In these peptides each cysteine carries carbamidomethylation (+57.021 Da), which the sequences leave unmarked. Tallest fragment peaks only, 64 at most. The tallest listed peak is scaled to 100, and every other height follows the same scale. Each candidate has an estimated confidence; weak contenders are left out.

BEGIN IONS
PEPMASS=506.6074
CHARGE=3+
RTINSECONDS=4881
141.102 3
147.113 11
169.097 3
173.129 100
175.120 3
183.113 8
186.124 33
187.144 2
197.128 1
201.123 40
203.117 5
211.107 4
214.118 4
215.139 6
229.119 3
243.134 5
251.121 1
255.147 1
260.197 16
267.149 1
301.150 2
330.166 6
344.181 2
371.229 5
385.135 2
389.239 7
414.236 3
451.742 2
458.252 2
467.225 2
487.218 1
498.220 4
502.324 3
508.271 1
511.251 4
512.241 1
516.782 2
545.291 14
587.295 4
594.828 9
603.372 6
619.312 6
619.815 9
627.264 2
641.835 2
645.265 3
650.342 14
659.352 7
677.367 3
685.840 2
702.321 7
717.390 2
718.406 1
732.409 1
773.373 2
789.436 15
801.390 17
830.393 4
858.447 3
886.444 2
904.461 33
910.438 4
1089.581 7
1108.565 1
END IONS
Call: SLEVGKN[+0.9840]GETLELK [secure, 99%]
Modified residues: deamidation on N7
Error: +1.3 ppm
Cleavages seen: 12 of 13
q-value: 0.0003
Protein match: DUF2796 domain-containing protein (B9G79_13115, A0A1Z3NAG2)
Protein's organism: Bdellovibrio bacteriovorus
Peak labels:
- y1, 147.113
- a2, 173.129
- b2-H2O, 183.113
- internal-GK, 186.124
- internal-TL-CO, 187.144
- internal-TL-H2O, 197.128
- b2, 201.123
- internal-EV-H2O, 211.107
- internal-TL, 215.139
- internal-EV, 229.119
- internal-LE, 243.134
- y2, 260.197
- internal-GKN[+0.9840], 301.150
- b3, 330.166
- internal-ETL, 344.181
- y3-H2O, 371.229
- y3, 389.239
- internal-EVGK, 414.236
- y4, 502.324
- y9-NH3(2+), 508.271
- y9(2+), 516.782
- y10(2+), 545.291
- y11(2+), 594.828
- y5, 603.372
- y12-H2O(2+), 650.342
- y12(2+), 659.352
- y6, 732.409
- y7, 789.436
- y8-H2O, 886.444
- y8, 904.461
- y10, 1089.581

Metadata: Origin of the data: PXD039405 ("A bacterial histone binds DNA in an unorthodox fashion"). Sample details: organism: Bdellovibrio bacteriovorus; material: cells; extract: whole cell extract; method: Q Exactive, HCD, 120 min gradient. Enzyme used for proteolysis: trypsin. Method used for fragmentation: HCD.